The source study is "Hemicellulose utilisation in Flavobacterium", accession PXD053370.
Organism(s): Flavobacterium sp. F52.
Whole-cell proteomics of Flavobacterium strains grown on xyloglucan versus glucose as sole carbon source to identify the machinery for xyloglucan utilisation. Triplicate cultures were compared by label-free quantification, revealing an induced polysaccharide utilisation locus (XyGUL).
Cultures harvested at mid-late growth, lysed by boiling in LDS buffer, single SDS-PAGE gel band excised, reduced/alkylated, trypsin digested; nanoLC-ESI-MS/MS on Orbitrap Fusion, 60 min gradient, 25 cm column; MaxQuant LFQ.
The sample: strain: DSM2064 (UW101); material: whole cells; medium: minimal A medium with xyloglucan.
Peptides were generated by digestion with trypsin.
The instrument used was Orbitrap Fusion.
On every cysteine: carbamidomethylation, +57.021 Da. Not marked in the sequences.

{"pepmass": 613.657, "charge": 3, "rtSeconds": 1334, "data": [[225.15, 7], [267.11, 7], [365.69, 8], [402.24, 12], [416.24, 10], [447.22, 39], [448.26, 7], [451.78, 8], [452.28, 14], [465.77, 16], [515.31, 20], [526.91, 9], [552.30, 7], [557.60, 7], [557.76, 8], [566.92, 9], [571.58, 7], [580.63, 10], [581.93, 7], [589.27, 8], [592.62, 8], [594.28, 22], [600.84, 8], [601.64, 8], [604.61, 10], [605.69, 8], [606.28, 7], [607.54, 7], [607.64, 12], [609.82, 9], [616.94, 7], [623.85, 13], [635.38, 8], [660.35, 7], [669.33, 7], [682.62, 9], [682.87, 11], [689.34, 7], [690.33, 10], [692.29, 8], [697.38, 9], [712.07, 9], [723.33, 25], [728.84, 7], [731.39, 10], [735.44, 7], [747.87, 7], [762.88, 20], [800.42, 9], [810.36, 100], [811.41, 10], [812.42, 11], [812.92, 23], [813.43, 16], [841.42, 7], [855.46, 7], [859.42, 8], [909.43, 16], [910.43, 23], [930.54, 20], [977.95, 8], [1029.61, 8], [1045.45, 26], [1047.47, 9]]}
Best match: SKYNKPIVVSEFGGDAK (99%)
Elemental formula: C83H131N21O26; Theoretical neutral mass: 1837.9574 Da; Bond coverage: 9 of 16; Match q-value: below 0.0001; Observed mass: 1837.949 Da; Stretches of unproven order: S1-K2, Y3-K5, P6-I7, G13-D15, A16-K17
Peaks accounted for:
ion	m/z
b7++	416.24
y5	447.22
b8++	465.77
b9++	515.31
y6	594.28
y12++	609.82
y7	723.33
y8	810.36
b15++	811.41
y15++	812.42
y9	909.43
b8	930.54
b9	1029.61